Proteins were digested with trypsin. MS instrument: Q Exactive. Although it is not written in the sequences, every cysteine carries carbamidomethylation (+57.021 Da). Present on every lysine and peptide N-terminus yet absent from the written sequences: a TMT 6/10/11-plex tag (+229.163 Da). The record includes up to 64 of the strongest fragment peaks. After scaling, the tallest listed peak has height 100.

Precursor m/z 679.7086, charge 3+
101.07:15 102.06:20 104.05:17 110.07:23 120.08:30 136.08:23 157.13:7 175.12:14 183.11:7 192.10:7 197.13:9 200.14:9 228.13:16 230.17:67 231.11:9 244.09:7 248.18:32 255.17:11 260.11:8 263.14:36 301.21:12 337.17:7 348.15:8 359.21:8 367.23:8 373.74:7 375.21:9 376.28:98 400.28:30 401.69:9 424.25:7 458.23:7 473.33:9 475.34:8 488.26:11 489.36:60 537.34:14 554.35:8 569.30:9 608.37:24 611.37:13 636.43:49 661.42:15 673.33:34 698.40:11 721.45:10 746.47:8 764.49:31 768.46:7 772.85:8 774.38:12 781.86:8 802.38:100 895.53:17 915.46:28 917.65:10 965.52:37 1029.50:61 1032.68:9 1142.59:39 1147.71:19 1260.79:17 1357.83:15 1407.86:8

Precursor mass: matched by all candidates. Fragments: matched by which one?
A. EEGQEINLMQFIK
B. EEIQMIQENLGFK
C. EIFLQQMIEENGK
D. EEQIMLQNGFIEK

A: EEGQEINLMQFIK. Matched b and y ions: 12 for A, 3 for B, 2 for C and 3 for D.

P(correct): 0.99
Peak annotations:
376.28 y1
489.36 y2
636.43 y3
764.49 y4
895.53 y5
359.21 b1
488.26 b2
673.33 b4
802.38 b5
915.46 b6
1029.50 b7
1142.59 b8
746.47 y4-H2O
774.38 a5
200.14 int. IN-CO
228.13 int. IN
260.11 int. MQ
101.07 Q immonium
102.06 E immonium
104.05 M immonium
120.08 F immonium
230.17 whole tag